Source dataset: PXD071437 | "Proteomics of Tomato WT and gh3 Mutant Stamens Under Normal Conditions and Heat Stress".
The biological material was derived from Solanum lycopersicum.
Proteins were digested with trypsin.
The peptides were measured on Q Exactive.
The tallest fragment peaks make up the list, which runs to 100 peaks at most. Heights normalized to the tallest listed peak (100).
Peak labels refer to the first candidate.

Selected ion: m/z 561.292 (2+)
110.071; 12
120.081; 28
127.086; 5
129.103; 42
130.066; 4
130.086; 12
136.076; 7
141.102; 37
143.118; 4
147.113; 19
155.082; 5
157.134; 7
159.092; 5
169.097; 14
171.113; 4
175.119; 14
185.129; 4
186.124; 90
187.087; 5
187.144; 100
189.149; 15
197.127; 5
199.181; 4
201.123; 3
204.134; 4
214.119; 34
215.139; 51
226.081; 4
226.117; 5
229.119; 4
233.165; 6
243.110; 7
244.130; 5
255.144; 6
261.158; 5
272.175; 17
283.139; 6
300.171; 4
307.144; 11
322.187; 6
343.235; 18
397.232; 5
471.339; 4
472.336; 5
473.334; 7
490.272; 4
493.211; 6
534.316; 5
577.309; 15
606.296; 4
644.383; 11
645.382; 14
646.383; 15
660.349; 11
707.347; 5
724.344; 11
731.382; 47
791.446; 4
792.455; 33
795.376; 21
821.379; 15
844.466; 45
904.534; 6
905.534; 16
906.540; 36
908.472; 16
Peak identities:
175.119,y1 +R
272.175,y2 +P
490.272,y4 +FA
577.309,y5 +S
724.344,y6 +M(ox)
795.376,y7 +A
908.472,y8 +I
214.119,b2 +NV
255.144,y2-NH3
660.349,y6-CH4SO
731.382,y7-CH4SO
844.466,y8-CH4SO
186.124,a2
120.081,F immonium
Potential peptides:
1. NVIAM(ox)SFAPR (prob. 0.99)
Modified residues: oxidation on M5
Chemical formula: C49H80N14O14S
Share of listed intensity explained: 36%
Bonds covered: 7 of 9
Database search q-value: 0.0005
Neutral mass: 1120.569 Da